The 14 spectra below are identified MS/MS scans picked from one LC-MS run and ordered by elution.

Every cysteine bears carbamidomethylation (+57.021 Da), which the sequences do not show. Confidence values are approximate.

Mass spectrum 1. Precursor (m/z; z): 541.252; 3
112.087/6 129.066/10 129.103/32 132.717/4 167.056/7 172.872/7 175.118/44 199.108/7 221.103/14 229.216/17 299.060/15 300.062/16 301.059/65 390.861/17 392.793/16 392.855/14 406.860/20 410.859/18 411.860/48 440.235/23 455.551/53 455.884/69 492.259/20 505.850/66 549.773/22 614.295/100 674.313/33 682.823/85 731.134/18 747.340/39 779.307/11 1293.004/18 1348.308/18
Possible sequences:
1. GAEHEDRANTTHQR (99%)
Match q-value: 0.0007 | Measured neutral mass: 1620.734 Da
Peak labels:
112.087/6 [immonium R-NH3] 129.066/10 [b2] 129.103/32 [?] 132.717/4 [?] 167.056/7 [?] 172.872/7 [?] 175.118/44 [y1] 199.108/7 [?] 221.103/14 [?] 229.216/17 [?] 299.060/15 [?] 300.062/16 [?] 301.059/65 [?] 390.861/17 [?] 392.793/16 [?] 392.855/14 [?] 406.860/20 [?] 410.859/18 [?] 411.860/48 [?] 440.235/23 [y3] 455.551/53 [y11 3+] 455.884/69 [y11 3+ M+1] 492.259/20 [y8 2+] 505.850/66 [?] 549.773/22 [y9 2+] 614.295/100 [y10 2+] 674.313/33 [y11-NH3 2+] 682.823/85 [y11 2+] 731.134/18 [?] 747.340/39 [y12 2+] 779.307/11 [?] 1293.004/18 [?] 1348.308/18 [?]

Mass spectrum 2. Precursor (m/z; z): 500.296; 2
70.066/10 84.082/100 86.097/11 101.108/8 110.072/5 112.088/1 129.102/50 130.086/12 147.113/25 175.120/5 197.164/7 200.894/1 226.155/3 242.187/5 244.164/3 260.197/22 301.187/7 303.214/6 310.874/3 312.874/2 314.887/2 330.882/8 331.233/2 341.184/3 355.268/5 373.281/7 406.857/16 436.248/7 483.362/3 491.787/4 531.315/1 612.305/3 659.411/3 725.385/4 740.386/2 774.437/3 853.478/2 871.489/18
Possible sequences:
1. KPDKAEALK (99%)
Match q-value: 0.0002 | Measured neutral mass: 998.577 Da
Peak labels:
70.066/10 [immonium P] 84.082/100 [immonium K-NH3] 86.097/11 [immonium L/I] 101.108/8 [a1] 110.072/5 [?] 112.088/1 [?] 129.102/50 [y1-H2O] 130.086/12 [y1-NH3] 147.113/25 [y1] 175.120/5 [?] 197.164/7 [?] 200.894/1 [?] 226.155/3 [b2] 242.187/5 [y2-H2O] 244.164/3 [?] 260.197/22 [y2] 301.187/7 [?] 303.214/6 [?] 310.874/3 [?] 312.874/2 [?] 314.887/2 [?] 330.882/8 [?] 331.233/2 [y3] 341.184/3 [b3] 355.268/5 [?] 373.281/7 [?] 406.857/16 [?] 436.248/7 [y8 2+] 483.362/3 [?] 491.787/4 [p-NH3 2+] 531.315/1 [y5] 612.305/3 [?] 659.411/3 [y6] 725.385/4 [?] 740.386/2 [?] 774.437/3 [y7] 853.478/2 [b8] 871.489/18 [y8]

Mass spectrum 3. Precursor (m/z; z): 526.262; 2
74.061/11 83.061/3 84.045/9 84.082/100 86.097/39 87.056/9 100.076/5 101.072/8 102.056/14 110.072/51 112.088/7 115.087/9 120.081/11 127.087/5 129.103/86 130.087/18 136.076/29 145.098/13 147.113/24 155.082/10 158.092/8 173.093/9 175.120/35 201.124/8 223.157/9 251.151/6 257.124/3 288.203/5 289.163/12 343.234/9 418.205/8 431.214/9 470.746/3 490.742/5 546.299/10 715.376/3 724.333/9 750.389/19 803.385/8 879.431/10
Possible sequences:
1. ATEGFKENR (99%)
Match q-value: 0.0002 | Measured neutral mass: 1050.509 Da
Peak labels:
74.061/11 [immonium T] 83.061/3 [?] 84.045/9 [immonium E-H2O] 84.082/100 [immonium K-NH3] 86.097/39 [?] 87.056/9 [immonium N] 100.076/5 [?] 101.072/8 [?] 102.056/14 [immonium E] 110.072/51 [?] 112.088/7 [immonium R-NH3] 115.087/9 [?] 120.081/11 [immonium F] 127.087/5 [?] 129.103/86 [?] 130.087/18 [?] 136.076/29 [?] 145.098/13 [a2] 147.113/24 [?] 155.082/10 [b2-H2O] 158.092/8 [y1-NH3] 173.093/9 [b2] 175.120/35 [y1] 201.124/8 [?] 223.157/9 [?] 251.151/6 [?] 257.124/3 [?] 288.203/5 [?] 289.163/12 [y2] 343.234/9 [?] 418.205/8 [y3] 431.214/9 [y7-H2O 2+] 470.746/3 [?] 490.742/5 [y8 2+] 546.299/10 [y4] 715.376/3 [?] 724.333/9 [?] 750.389/19 [y6] 803.385/8 [?] 879.431/10 [y7]

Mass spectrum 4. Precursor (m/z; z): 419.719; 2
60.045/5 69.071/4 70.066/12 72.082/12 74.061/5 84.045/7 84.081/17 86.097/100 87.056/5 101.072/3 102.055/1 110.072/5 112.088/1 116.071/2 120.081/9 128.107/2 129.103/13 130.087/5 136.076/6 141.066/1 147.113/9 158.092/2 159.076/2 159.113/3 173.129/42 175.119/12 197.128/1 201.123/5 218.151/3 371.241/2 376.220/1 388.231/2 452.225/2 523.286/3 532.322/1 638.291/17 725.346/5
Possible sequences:
1. ISDFGTAK (99%)
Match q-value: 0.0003 | Measured neutral mass: 837.423 Da
Peak labels:
60.045/5 [immonium S] 69.071/4 [?] 70.066/12 [?] 72.082/12 [?] 74.061/5 [immonium T] 84.045/7 [?] 84.081/17 [immonium K-NH3] 86.097/100 [immonium L/I] 87.056/5 [?] 101.072/3 [?] 102.055/1 [?] 110.072/5 [?] 112.088/1 [?] 116.071/2 [?] 120.081/9 [immonium F] 128.107/2 [?] 129.103/13 [y1-H2O] 130.087/5 [y1-NH3] 136.076/6 [?] 141.066/1 [int. GT-H2O] 147.113/9 [y1] 158.092/2 [?] 159.076/2 [int. GT] 159.113/3 [?] 173.129/42 [a2] 175.119/12 [?] 197.128/1 [?] 201.123/5 [b2] 218.151/3 [y2] 371.241/2 [?] 376.220/1 [y4] 388.231/2 [?] 452.225/2 [?] 523.286/3 [y5] 532.322/1 [?] 638.291/17 [?] 725.346/5 [y7]

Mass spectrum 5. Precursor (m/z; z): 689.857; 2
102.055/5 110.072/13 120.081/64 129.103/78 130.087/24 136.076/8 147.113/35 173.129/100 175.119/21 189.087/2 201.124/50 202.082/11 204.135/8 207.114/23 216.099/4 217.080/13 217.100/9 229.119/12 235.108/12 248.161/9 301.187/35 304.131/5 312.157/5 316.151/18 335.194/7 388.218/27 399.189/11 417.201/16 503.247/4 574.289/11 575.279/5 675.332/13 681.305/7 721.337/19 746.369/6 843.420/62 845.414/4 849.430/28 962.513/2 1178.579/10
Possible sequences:
1. SLDTIKEQESTK (99%)
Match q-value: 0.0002 | Measured neutral mass: 1377.699 Da
Peak labels:
102.055/5 [immonium E] 110.072/13 [?] 120.081/64 [?] 129.103/78 [y1-H2O] 130.087/24 [y1-NH3] 136.076/8 [?] 147.113/35 [y1] 173.129/100 [a2] 175.119/21 [?] 189.087/2 [int. ST] 201.124/50 [b2] 202.082/11 [?] 204.135/8 [?] 207.114/23 [?] 216.099/4 [?] 217.080/13 [int. DT] 217.100/9 [?] 229.119/12 [int. LD] 235.108/12 [?] 248.161/9 [y2] 301.187/35 [?] 304.131/5 [?] 312.157/5 [?] 316.151/18 [b3] 335.194/7 [y3] 388.218/27 [?] 399.189/11 [b4-H2O] 417.201/16 [b4] 503.247/4 [?] 574.289/11 [y5-H2O] 575.279/5 [?] 675.332/13 [?] 681.305/7 [?] 721.337/19 [y6] 746.369/6 [?] 843.420/62 [?] 845.414/4 [?] 849.430/28 [y7] 962.513/2 [y8] 1178.579/10 [y10]
Probably co-isolated: FSSNTPATADSPGK, 2+, precursor 690.32. Ions: y2 at 204.135 | b2 at 235.108 | y3 at 301.187 | y4 at 388.218 | y5 at 503.247 | y7 at 675.332 | y8 at 746.369 | y9 at 843.420

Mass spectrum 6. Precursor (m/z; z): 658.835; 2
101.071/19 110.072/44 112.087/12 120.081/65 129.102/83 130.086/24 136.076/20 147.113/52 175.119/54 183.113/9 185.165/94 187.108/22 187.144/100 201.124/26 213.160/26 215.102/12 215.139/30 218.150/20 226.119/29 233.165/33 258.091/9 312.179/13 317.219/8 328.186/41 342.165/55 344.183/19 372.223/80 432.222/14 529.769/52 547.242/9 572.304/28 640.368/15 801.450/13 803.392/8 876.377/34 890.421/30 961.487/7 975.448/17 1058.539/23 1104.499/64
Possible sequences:
1. IVDVSSDQTPQK (99%)
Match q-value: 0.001 | Measured neutral mass: 1315.655 Da
Peak labels:
101.071/19 [immonium Q] 110.072/44 [?] 112.087/12 [?] 120.081/65 [?] 129.102/83 [y1-H2O] 130.086/24 [y1-NH3] 136.076/20 [?] 147.113/52 [y1] 175.119/54 [?] 183.113/9 [?] 185.165/94 [a2] 187.108/22 [?] 187.144/100 [?] 201.124/26 [?] 213.160/26 [b2] 215.102/12 [?] 215.139/30 [?] 218.150/20 [?] 226.119/29 [?] 233.165/33 [?] 258.091/9 [?] 312.179/13 [?] 317.219/8 [?] 328.186/41 [b3] 342.165/55 [?] 344.183/19 [?] 372.223/80 [y3] 432.222/14 [?] 529.769/52 [?] 547.242/9 [?] 572.304/28 [?] 640.368/15 [?] 801.450/13 [?] 803.392/8 [y7] 876.377/34 [?] 890.421/30 [y8] 961.487/7 [?] 975.448/17 [?] 1058.539/23 [?] 1104.499/64 [?]
Probably co-isolated: TIEVNNTDAEGR, 2+, precursor 659.82. Ions: y1 at 175.119 | b2 at 215.139 | b3 at 344.183 | y4 at 432.222 | y5 at 547.242 | y8 at 876.377 | y9 at 975.448

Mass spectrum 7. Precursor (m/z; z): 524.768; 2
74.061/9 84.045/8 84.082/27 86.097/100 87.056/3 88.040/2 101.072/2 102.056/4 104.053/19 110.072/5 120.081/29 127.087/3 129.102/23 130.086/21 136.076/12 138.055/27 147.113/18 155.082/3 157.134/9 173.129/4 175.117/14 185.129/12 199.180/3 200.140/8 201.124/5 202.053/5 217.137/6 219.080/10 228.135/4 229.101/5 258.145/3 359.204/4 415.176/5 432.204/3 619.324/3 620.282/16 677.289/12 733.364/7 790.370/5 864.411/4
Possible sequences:
1. LAMLSTPCR (99%)
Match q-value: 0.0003 | Measured neutral mass: 1047.521 Da
Peak labels:
74.061/9 [immonium T] 84.045/8 [?] 84.082/27 [?] 86.097/100 [immonium L/I] 87.056/3 [?] 88.040/2 [?] 101.072/2 [?] 102.056/4 [?] 104.053/19 [immonium M] 110.072/5 [?] 120.081/29 [?] 127.087/3 [?] 129.102/23 [?] 130.086/21 [?] 136.076/12 [?] 138.055/27 [?] 147.113/18 [?] 155.082/3 [?] 157.134/9 [a2] 173.129/4 [int. LS-CO] 175.117/14 [y1] 185.129/12 [b2] 199.180/3 [?] 200.140/8 [?] 201.124/5 [int. LS] 202.053/5 [?] 217.137/6 [?] 219.080/10 [?] 228.135/4 [?] 229.101/5 [?] 258.145/3 [?] 359.204/4 [?] 415.176/5 [y3-NH3] 432.204/3 [y3] 619.324/3 [?] 620.282/16 [y5] 677.289/12 [?] 733.364/7 [y6] 790.370/5 [?] 864.411/4 [y7]

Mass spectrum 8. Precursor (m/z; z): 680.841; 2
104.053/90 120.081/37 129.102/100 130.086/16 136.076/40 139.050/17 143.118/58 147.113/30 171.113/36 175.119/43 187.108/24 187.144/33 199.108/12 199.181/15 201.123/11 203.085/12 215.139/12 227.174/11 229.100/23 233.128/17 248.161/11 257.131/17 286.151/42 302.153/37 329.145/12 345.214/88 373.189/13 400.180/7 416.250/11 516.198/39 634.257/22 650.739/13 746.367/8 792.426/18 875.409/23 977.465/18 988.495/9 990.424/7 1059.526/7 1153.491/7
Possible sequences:
1. GLMAIEDNTAPTK (99%)
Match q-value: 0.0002 | Measured neutral mass: 1359.667 Da
Peak labels:
104.053/90 [immonium M] 120.081/37 [?] 129.102/100 [y1-H2O] 130.086/16 [y1-NH3] 136.076/40 [?] 139.050/17 [?] 143.118/58 [a2] 147.113/30 [y1] 171.113/36 [b2] 175.119/43 [?] 187.108/24 [?] 187.144/33 [?] 199.108/12 [int. PT] 199.181/15 [?] 201.123/11 [?] 203.085/12 [int. MA] 215.139/12 [?] 227.174/11 [?] 229.100/23 [?] 233.128/17 [?] 248.161/11 [y2] 257.131/17 [?] 286.151/42 [?] 302.153/37 [b3] 329.145/12 [?] 345.214/88 [y3] 373.189/13 [b4] 400.180/7 [?] 416.250/11 [y4] 516.198/39 [?] 634.257/22 [?] 650.739/13 [?] 746.367/8 [y7] 792.426/18 [?] 875.409/23 [y8] 977.465/18 [?] 988.495/9 [y9] 990.424/7 [?] 1059.526/7 [y10] 1153.491/7 [?]

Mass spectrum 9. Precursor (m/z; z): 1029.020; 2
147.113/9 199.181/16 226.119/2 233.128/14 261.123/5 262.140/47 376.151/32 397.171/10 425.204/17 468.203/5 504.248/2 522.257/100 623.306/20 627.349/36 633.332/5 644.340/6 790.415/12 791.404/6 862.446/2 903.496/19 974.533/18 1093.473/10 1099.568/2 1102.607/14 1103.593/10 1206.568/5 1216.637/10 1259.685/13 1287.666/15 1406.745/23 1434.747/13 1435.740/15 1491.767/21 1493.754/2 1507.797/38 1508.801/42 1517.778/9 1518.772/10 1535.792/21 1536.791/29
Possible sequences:
1. LLREDYLAQNAFTPYDK (99%)
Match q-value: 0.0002 | Measured neutral mass: 2056.025 Da
Peak labels:
147.113/9 [y1] 199.181/16 [a2] 226.119/2 [?] 233.128/14 [int. PY-CO] 261.123/5 [int. PY] 262.140/47 [y2] 376.151/32 [int. PYD] 397.171/10 [?] 425.204/17 [y3] 468.203/5 [?] 504.248/2 [y4-H2O] 522.257/100 [y4] 623.306/20 [y5] 627.349/36 [b5] 633.332/5 [?] 644.340/6 [b11 2+] 790.415/12 [b6] 791.404/6 [?] 862.446/2 [?] 903.496/19 [b7] 974.533/18 [b8] 1093.473/10 [?] 1099.568/2 [?] 1102.607/14 [?] 1103.593/10 [?] 1206.568/5 [?] 1216.637/10 [b10] 1259.685/13 [a11] 1287.666/15 [b11] 1406.745/23 [a12] 1434.747/13 [b12] 1435.740/15 [b12 M+1] 1491.767/21 [?] 1493.754/2 [?] 1507.797/38 [a13] 1508.801/42 [a13 M+1] 1517.778/9 [b13-H2O] 1518.772/10 [b13-NH3] 1535.792/21 [b13] 1536.791/29 [b13 M+1]

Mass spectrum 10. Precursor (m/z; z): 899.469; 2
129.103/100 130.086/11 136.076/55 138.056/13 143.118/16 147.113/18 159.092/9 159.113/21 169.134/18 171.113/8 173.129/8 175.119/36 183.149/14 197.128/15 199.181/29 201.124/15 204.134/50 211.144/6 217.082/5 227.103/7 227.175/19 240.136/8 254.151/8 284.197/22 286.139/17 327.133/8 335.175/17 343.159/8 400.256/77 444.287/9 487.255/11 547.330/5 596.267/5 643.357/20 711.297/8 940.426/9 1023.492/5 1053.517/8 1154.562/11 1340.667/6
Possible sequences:
1. YKEEDVSSLTVLVMGK (90%)
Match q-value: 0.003 | Measured neutral mass: 1796.923 Da
Peak labels:
129.103/100 [y1-H2O] 130.086/11 [y1-NH3] 136.076/55 [immonium Y] 138.056/13 [?] 143.118/16 [?] 147.113/18 [y1] 159.092/9 [?] 159.113/21 [?] 169.134/18 [?] 171.113/8 [?] 173.129/8 [?] 175.119/36 [?] 183.149/14 [?] 197.128/15 [?] 199.181/29 [?] 201.124/15 [?] 204.134/50 [y2] 211.144/6 [?] 217.082/5 [?] 227.103/7 [?] 227.175/19 [?] 240.136/8 [?] 254.151/8 [?] 284.197/22 [?] 286.139/17 [?] 327.133/8 [?] 335.175/17 [y3] 343.159/8 [?] 400.256/77 [?] 444.287/9 [?] 487.255/11 [?] 547.330/5 [y5] 596.267/5 [?] 643.357/20 [?] 711.297/8 [?] 940.426/9 [?] 1023.492/5 [?] 1053.517/8 [?] 1154.562/11 [?] 1340.667/6 [?]

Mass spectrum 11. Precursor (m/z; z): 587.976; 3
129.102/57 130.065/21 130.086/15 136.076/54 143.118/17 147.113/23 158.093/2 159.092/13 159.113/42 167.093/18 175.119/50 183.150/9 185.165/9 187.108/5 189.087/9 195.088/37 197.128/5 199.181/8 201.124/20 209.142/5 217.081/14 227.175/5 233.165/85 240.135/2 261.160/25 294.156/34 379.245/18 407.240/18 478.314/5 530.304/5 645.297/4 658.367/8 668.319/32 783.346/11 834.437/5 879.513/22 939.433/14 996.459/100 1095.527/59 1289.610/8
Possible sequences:
1. FLLVGHVGGVDCFSVR (99%)
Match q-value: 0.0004 | Measured neutral mass: 1760.906 Da
Peak labels:
129.102/57 [?] 130.065/21 [?] 130.086/15 [?] 136.076/54 [?] 143.118/17 [?] 147.113/23 [?] 158.093/2 [y1-NH3] 159.092/13 [?] 159.113/42 [int. SV-CO] 167.093/18 [int. GH-CO] 175.119/50 [y1] 183.150/9 [?] 185.165/9 [?] 187.108/5 [int. SV] 189.087/9 [?] 195.088/37 [int. GH] 197.128/5 [?] 199.181/8 [int. LL-CO] 201.124/20 [?] 209.142/5 [?] 217.081/14 [?] 227.175/5 [int. LL] 233.165/85 [a2] 240.135/2 [?] 261.160/25 [b2] 294.156/34 [int. VGH] 379.245/18 [?] 407.240/18 [int. LVGH] 478.314/5 [?] 530.304/5 [?] 645.297/4 [?] 658.367/8 [?] 668.319/32 [y5] 783.346/11 [y6] 834.437/5 [?] 879.513/22 [?] 939.433/14 [y8] 996.459/100 [y9] 1095.527/59 [y10] 1289.610/8 [y12]

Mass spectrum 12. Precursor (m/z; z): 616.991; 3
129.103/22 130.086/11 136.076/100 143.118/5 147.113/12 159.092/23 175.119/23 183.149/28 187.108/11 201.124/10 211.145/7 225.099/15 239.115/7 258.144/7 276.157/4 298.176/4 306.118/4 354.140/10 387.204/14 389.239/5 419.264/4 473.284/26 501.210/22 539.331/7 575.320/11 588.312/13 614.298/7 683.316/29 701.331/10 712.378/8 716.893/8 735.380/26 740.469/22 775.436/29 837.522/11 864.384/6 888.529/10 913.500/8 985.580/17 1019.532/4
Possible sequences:
1. HSEFISYPISLWIEK (99%)
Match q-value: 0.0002 | Measured neutral mass: 1847.951 Da
Peak labels:
129.103/22 [y1-H2O] 130.086/11 [y1-NH3] 136.076/100 [immonium Y] 143.118/5 [?] 147.113/12 [y1] 159.092/23 [immonium W] 175.119/23 [?] 183.149/28 [int. PI-CO] 187.108/11 [?] 201.124/10 [int. IS] 211.145/7 [int. PI] 225.099/15 [b2] 239.115/7 [?] 258.144/7 [y2-H2O] 276.157/4 [y2] 298.176/4 [int. PIS] 306.118/4 [?] 354.140/10 [b3] 387.204/14 [int. SLW] 389.239/5 [y3] 419.264/4 [?] 473.284/26 [?] 501.210/22 [b4] 539.331/7 [?] 575.320/11 [y4] 588.312/13 [?] 614.298/7 [b5] 683.316/29 [b6-H2O] 701.331/10 [b6] 712.378/8 [?] 716.893/8 [?] 735.380/26 [?] 740.469/22 [?] 775.436/29 [y6] 837.522/11 [?] 864.384/6 [b7] 888.529/10 [y7] 913.500/8 [?] 985.580/17 [y8] 1019.532/4 [?]

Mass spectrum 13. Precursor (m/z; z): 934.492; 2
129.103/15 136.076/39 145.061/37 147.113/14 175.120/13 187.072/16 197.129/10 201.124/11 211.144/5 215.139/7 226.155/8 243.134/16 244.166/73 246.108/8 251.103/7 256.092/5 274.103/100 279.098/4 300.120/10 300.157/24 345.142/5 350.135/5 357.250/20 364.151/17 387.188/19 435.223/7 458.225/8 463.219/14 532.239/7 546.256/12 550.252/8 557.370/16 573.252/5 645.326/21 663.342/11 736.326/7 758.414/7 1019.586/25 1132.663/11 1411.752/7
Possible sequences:
1. SGELADYISEFVSLLPK (99%)
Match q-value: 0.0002 | Measured neutral mass: 1866.969 Da
Peak labels:
129.103/15 [y1-H2O] 136.076/39 [immonium Y] 145.061/37 [b2] 147.113/14 [y1] 175.120/13 [?] 187.072/16 [int. GE] 197.129/10 [?] 201.124/11 [int. IS] 211.144/5 [int. LP] 215.139/7 [int. EL-CO] 226.155/8 [y2-H2O] 243.134/16 [int. EL] 244.166/73 [y2] 246.108/8 [a3] 251.103/7 [int. DY-CO] 256.092/5 [b3-H2O] 274.103/100 [b3] 279.098/4 [int. DY] 300.120/10 [?] 300.157/24 [int. GEL] 345.142/5 [?] 350.135/5 [int. ADY] 357.250/20 [y3] 364.151/17 [int. SEF] 387.188/19 [b4] 435.223/7 [?] 458.225/8 [b5] 463.219/14 [int. LADY] 532.239/7 [?] 546.256/12 [?] 550.252/8 [?] 557.370/16 [y5] 573.252/5 [b6] 645.326/21 [?] 663.342/11 [?] 736.326/7 [?] 758.414/7 [?] 1019.586/25 [y9] 1132.663/11 [y10] 1411.752/7 [?]

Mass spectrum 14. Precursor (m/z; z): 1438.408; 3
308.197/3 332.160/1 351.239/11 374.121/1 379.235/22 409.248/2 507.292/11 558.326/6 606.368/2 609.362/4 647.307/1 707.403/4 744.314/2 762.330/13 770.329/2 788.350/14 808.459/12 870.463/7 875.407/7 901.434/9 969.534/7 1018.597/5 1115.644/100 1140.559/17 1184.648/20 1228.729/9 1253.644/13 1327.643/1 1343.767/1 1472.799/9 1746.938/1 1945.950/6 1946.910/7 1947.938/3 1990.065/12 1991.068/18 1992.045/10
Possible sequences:
1. (+42.01)-MEEDKILTETLLSAAEEPPALPFSSVEDIPPITTVGGFVK (90%)
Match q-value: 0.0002 | Measured neutral mass: 4312.202 Da
Peak labels:
308.197/3 [int. IPP] 332.160/1 [int. PFS] 351.239/11 [?] 374.121/1 [int. EED] 379.235/22 [int. PPAL] 409.248/2 [?] 507.292/11 [y5] 558.326/6 [y11 2+] 606.368/2 [y6] 609.362/4 [int. PPITTV] 647.307/1 [int. PFSSVE] 707.403/4 [y7] 744.314/2 [?] 762.330/13 [?] 770.329/2 [b6-H2O] 788.350/14 [b6] 808.459/12 [y8] 870.463/7 [?] 875.407/7 [?] 901.434/9 [b7] 969.534/7 [?] 1018.597/5 [y10] 1115.644/100 [y11] 1140.559/17 [?] 1184.648/20 [y23 2+] 1228.729/9 [y12] 1253.644/13 [?] 1327.643/1 [b11-H2O] 1343.767/1 [y13] 1472.799/9 [y14] 1746.938/1 [?] 1945.950/6 [b17] 1946.910/7 [?] 1947.938/3 [?] 1990.065/12 [y19] 1991.068/18 [y19 M+1] 1992.045/10 [?]

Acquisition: Sampled organism(s): Arabidopsis thaliana. Sample details: strain: Col-0; material: roots; treatment: naphthyl acetic acid; dose: 5 µM; time: 3 days after treatment (17 days growth); medium: 0.3x Murashige and Skoog, 1% sucrose, liquid; extract: anti-GFP co-immunoprecipitation of crosslinked microsomes. The proteins were cleaved with trypsin. Note that the instrument was Q Exactive.